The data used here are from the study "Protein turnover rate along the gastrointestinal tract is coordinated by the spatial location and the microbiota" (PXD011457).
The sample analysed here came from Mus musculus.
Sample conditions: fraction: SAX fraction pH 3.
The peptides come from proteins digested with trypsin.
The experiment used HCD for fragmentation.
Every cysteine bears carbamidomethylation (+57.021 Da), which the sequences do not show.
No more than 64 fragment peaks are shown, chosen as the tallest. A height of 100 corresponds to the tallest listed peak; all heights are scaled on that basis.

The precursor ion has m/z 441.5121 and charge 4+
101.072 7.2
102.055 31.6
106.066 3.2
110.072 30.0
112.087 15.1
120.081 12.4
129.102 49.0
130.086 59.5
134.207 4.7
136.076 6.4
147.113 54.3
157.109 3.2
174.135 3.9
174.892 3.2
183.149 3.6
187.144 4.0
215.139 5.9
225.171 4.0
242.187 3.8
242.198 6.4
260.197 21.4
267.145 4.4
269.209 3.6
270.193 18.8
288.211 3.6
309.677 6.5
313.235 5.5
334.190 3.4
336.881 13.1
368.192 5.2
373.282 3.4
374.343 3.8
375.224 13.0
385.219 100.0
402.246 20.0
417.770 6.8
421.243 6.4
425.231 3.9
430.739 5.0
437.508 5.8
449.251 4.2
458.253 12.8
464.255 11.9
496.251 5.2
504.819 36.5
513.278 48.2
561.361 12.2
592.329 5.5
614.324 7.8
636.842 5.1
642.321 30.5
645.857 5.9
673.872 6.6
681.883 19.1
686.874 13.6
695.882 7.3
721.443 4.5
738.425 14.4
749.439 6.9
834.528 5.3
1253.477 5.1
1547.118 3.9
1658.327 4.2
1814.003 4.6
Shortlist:
- RIDQELHRLQTLLK - 99%
Mods: none
Calculated monoisotopic mass: 1762.0214 Da
Error: -1.2 ppm
Share of listed intensity explained: 73%
Bonds covered: 8 of 13
Source protein: Nesprin-2 (Syne2, Q6ZWQ0)
Position in protein: 4917-4930
Neutral mass: 1762.019 Da
Order not fixed by the main ion series: R1-I2, H7-T11
Identified fragments:
385.219	b3
130.086	y1-NH3
147.113	y1
129.102	y1-H2O
513.278	b4
504.819	y8++
102.055	Imm-E
642.321	b5
110.072	Imm-H
260.197	y2
270.193	b2
112.087	Imm-R-NH3
738.425	y12-H2O++
686.874	b11-H2O++
336.881	y8+++
561.361	y9++
464.255	b11+++
614.324	a5
695.882	b11++
101.072	Imm-Q
242.198	a2
215.139	int. TL
496.251	b4-NH3
368.192	b3-NH3
636.842	b10-NH3++
187.144	y3++
242.187	y2-H2O
373.282	y3